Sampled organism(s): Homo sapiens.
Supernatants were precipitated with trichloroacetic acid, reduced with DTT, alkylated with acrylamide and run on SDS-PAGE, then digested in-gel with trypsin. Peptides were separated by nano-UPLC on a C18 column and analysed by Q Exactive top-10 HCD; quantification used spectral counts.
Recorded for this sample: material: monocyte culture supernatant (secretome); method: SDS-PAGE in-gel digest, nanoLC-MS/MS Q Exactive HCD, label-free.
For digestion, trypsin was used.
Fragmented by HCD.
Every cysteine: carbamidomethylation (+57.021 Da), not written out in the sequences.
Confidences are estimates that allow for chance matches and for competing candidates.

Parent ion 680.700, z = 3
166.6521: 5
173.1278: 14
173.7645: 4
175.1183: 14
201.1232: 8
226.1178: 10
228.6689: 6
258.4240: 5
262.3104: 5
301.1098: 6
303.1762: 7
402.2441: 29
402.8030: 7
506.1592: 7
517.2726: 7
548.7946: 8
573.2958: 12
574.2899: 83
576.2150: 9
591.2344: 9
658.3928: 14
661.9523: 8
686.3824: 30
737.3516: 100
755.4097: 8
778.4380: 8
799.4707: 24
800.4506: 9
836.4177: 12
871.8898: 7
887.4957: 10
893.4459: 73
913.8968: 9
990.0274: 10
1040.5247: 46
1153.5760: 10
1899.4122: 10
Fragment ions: 175.1183 is y1 +R | 303.1762 is y2 +Q | 402.2441 is y3 +V | 517.2726 is y4 +D | 574.2899 is y5 +G | 737.3516 is y6 +Y | 836.4177 is y7 +V | 893.4459 is y8 +G | 1040.5247 is y9 +F | 201.1232 is b2 +VT | 887.4957 is b8 | 755.4097 is y13-NH3++ | 173.1278 is a2
Proposed peptides:
1) VTPQ(deam)SLFILFGVYGDVQR	likely, 80%
2) VTPQSLFILFGVYGDVQR isolated at M+1	unlikely, 15%
Deamidation and a 13C precursor both add about 1 Da.
Protein: Polypyrimidine tract-binding protein 1 (PTBP1, P26599) | Position in protein: 375-392